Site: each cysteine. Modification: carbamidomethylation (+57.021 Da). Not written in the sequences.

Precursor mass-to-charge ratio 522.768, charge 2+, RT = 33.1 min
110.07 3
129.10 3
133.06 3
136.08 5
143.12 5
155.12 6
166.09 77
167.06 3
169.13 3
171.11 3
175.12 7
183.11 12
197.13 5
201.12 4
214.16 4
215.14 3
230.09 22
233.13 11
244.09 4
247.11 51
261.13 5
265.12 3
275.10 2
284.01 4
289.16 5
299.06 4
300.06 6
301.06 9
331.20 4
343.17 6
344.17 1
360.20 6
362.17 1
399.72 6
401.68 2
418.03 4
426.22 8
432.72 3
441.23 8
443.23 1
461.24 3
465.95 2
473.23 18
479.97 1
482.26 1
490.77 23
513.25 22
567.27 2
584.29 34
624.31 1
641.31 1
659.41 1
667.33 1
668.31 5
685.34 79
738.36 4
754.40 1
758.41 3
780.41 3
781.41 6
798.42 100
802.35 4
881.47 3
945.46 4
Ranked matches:
* VM[Oxidation]ITASHNR (0.99)
Calculated monoisotopic mass: 1043.5182 Da
Explained intensity: 68%
Order not shown by the fragments: none
Ion assignments: immonium H = 110.07 | y1 = 175.12 | b2-CH4SO = 183.11 | int IT-H2O = 197.13 | int IT = 215.14 | int M[Oxidation]I-CO = 233.13 | b2 = 247.11 | int M[Oxidation]I = 261.13 | y2 = 289.16 | y6²⁺ = 343.17 | int M[Oxidation]IT-H2O = 344.17 | b3 = 360.20 | int M[Oxidation]IT = 362.17 | y7²⁺ = 399.72 | y3 = 426.22 | y8-CH4SO²⁺ = 441.23 | b4-H2O = 443.23 | b4 = 461.24 | y8²⁺ = 473.23 | prec-CH4SO²⁺ = 490.77 | y4 = 513.25 | y5-NH3 = 567.27 | y5 = 584.29 | y6-H2O = 667.33 | y6-NH3 = 668.31 | y6 = 685.34 | b7-H2O = 738.36 | y7-H2O = 780.41 | y7 = 798.42 | y8-CH4SO = 881.47 | y8 = 945.46

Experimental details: The sample material stems from Homo sapiens. How were the ions fragmented? By HCD.